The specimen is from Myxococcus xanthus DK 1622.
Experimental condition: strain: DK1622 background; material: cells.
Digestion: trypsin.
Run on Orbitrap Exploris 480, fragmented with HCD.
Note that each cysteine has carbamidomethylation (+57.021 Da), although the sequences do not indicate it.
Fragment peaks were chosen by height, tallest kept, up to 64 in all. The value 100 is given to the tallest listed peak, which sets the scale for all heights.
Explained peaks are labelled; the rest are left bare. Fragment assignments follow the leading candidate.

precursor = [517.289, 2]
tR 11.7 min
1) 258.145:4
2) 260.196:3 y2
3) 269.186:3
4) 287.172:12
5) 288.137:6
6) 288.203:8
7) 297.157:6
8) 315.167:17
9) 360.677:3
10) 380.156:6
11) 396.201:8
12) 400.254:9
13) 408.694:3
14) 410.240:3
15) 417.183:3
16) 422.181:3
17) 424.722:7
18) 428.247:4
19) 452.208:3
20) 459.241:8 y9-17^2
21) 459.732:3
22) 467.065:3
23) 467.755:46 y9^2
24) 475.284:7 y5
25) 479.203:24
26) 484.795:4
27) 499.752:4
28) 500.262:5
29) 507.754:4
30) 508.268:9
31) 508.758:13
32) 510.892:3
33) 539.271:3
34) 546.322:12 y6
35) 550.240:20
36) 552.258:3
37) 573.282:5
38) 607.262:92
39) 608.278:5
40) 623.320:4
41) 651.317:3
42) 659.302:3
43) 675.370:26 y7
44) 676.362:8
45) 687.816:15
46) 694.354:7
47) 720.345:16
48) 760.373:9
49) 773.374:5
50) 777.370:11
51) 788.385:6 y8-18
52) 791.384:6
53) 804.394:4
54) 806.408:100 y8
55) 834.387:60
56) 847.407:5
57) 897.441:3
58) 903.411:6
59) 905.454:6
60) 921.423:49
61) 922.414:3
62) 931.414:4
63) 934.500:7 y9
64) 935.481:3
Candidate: VKMEAAGSLK
Conf.: near certain
Close rivals: -
Modified residues: none
Calculated monoisotopic mass: 1032.5638 Da
Bonds covered: 6 of 9
Measured neutral mass: 1032.563 Da
Order taken from the database: A6-S8, L9-K10
Apparently also in the isolation window: LSGGLGAGSCR, 2+, precursor 517.76. Ions: b3 258.145, b4 315.167, y3 422.181, b5 428.247, y4 479.203, y5 550.240, y6 607.262, y7 720.345, y8 777.370, y9 834.387, y10 921.423